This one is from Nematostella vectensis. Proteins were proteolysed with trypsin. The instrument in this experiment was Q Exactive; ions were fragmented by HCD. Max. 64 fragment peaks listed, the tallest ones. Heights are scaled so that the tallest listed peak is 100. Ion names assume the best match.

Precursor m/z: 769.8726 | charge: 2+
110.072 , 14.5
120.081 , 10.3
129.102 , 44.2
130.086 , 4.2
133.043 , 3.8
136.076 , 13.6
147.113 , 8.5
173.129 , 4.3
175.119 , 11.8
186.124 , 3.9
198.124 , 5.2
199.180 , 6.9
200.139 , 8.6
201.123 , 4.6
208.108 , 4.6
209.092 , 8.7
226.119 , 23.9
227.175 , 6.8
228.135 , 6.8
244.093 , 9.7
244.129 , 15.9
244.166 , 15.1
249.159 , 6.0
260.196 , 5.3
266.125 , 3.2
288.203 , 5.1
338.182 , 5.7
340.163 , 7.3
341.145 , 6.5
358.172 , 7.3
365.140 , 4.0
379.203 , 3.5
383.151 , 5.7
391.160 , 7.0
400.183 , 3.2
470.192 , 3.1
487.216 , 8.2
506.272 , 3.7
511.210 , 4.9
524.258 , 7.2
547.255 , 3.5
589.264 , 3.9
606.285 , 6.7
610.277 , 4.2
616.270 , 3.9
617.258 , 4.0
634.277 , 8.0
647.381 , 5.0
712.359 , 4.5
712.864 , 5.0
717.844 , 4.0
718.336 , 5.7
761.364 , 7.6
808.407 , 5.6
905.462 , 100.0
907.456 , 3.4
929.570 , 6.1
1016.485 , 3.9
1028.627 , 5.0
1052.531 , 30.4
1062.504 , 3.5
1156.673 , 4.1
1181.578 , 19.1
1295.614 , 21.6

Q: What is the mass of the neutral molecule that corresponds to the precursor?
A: Taking the proton mass 1.00728 off the m/z and then multiplying by 2 gives 1537.731 Da.

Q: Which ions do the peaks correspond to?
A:
* 175.119 = y1
* 338.182 = y2
* 524.258 = y3
* 808.407 = y6
* 905.462 = y7
* 1052.531 = y8
* 1181.578 = y9
* 1295.614 = y10
* 712.359 = y11^2+
* 244.129 = b2
* 358.172 = b3
* 487.216 = b4
* 634.277 = b5
* 226.119 = b2-H2O
* 340.163 = b3-H2O
* 341.145 = b3-NH3
* 470.192 = b4-NH3
* 616.270 = b5-H2O
* 617.258 = b5-NH3
* 606.285 = a5
* 761.364 = prec-NH3^2+
* 200.139 = internal-NL-CO
* 228.135 = internal-NL
* 244.093 = internal-NE
* 391.160 = internal-NEF
* 120.081 = immonium F
* 136.076 = immonium Y
* 712.864 = y11^2+ isotope

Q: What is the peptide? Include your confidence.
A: DKNEFPGNLWYR, confident, 99%